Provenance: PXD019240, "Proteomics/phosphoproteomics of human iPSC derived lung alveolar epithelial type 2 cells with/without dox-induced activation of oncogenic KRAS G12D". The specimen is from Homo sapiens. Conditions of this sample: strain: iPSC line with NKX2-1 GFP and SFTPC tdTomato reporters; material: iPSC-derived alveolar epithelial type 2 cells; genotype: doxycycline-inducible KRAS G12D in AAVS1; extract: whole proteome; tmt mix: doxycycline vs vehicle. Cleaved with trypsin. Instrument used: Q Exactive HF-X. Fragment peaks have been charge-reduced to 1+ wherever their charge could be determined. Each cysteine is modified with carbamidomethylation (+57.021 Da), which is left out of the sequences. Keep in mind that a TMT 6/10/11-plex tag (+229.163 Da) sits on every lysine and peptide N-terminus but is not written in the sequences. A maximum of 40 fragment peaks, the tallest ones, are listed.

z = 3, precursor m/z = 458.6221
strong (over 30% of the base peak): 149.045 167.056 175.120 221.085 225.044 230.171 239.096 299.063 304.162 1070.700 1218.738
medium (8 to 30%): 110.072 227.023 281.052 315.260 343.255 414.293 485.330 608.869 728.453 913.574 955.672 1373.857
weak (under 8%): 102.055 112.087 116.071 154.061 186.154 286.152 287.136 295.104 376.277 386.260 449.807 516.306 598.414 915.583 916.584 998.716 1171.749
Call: LAALKDER
Certainty: confident
Runners-up: none found
Elemental formula: C55[13C]8H110N14[15N]2O17
Calculated mass: 1372.8444 Da
Matched intensity: 45%
Cleavages seen: 7 of 7
Taxon: Homo sapiens
Order not fixed by the main ion series: none
Labelled peaks: 175.120 is y1, 304.162 is y2, 516.306 is y7++, 343.255 is b1, 414.293 is b2, 485.330 is b3, 598.414 is b4, 955.672 is b5, 1070.700 is b6, 286.152 is y2-H2O, 287.136 is y2-NH3, 315.260 is a1, 1373.857 is precursor, 102.055 is E immonium, 112.087 is R-NH3 immonium, 230.171 is tag ion